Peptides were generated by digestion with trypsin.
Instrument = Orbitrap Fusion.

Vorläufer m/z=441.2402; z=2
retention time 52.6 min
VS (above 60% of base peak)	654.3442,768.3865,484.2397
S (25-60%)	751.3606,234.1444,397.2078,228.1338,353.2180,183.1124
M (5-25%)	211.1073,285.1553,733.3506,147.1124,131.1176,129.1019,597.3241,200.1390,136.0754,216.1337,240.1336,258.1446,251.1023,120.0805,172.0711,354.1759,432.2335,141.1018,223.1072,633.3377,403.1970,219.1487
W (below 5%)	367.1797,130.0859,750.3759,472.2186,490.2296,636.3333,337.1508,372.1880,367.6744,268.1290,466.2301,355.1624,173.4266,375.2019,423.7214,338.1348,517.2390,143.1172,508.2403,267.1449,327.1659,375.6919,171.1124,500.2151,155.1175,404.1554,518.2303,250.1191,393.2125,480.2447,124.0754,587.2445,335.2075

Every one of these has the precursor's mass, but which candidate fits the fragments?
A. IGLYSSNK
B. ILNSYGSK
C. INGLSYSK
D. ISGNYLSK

The peptide is INGLSYSK (C). Count the b and y ions that match: 3 for A, 3 for B, 9 for C and 5 for D.

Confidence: 0.99
Peak labels: 129.1019 [y1-H2O], 130.0859 [y1-NH3], 136.0754 [Imm-Y], 143.1172 [int GL-CO], 147.1124 [y1], 171.1124 [int GL], 172.0711 [int NG], 200.1390 [a2], 211.1073 [b2-NH3], 216.1337 [y2-H2O], 223.1072 [int SY-CO], 228.1338 [b2], 234.1444 [y2], 240.1336 [int GLS-H2O], 251.1023 [int SY], 258.1446 [int GLS], 267.1449 [b3-H2O], 268.1290 [b3-NH3], 285.1553 [b3], 338.1348 [int SYS], 372.1880 [int NGLS], 375.6919 [y7-H2O++], 397.2078 [y3], 432.2335 [parent-H2O++], 466.2301 [y4-H2O], 484.2397 [y4], 597.3241 [y5], 636.3333 [y6-H2O], 654.3442 [y6], 750.3759 [y7-H2O], 751.3606 [y7-NH3], 768.3865 [y7]